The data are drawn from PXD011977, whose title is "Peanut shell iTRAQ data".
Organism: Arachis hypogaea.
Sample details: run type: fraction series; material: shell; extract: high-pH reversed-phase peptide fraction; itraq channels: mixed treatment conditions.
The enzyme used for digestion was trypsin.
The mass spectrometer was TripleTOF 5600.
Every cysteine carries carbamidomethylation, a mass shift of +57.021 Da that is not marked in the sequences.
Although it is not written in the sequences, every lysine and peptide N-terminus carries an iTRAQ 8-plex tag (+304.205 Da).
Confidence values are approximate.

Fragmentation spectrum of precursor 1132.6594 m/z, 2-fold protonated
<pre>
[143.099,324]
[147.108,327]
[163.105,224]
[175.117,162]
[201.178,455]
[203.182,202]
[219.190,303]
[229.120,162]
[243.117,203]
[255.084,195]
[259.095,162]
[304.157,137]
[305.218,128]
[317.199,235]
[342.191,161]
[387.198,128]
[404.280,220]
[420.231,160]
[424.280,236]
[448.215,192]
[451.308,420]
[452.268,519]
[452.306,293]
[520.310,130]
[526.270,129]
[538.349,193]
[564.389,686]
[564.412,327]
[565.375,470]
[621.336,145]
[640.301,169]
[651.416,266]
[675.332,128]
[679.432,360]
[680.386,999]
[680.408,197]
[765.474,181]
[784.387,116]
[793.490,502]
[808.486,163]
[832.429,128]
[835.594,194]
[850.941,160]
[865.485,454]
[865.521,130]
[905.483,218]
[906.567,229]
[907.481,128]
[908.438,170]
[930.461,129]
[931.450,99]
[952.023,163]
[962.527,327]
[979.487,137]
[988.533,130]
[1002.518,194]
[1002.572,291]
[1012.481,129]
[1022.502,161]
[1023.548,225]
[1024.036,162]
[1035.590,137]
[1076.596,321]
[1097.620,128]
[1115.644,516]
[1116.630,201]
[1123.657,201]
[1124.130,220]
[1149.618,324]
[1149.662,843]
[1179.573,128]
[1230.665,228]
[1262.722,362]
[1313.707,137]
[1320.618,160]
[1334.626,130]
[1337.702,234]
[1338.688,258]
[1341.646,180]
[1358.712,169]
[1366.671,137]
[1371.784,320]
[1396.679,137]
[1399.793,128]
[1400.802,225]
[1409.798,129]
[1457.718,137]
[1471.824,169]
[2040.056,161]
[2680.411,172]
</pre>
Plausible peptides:
#1 FLDILQDLHGEDLK (prob. 99%)
Formula: C89[13C]14H166N24[15N]2O30
Calculated monoisotopic mass: 2263.2674 Da
Mass error: +16.3 ppm
Bond coverage: 12 of 13
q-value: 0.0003
Order taken from the database: F1-L2
Matched peaks: 424.280 a1 | 564.412 y2 | 565.375 b2 | 679.432 y3 | 680.386 b3 | 793.490 b4 | 808.486 y4 | 850.941 b12++ | 865.485 y5 | 906.567 b5 | 907.481 b13++ | 1097.620 y7-H2O | 1115.644 y7 | 1123.657 parent-H2O++ | 1124.130 parent-NH3++ | 1149.662 b7 | 1230.665 y8 | 1262.722 b8 | 1358.712 y9 | 1399.793 b9 | 1471.824 y10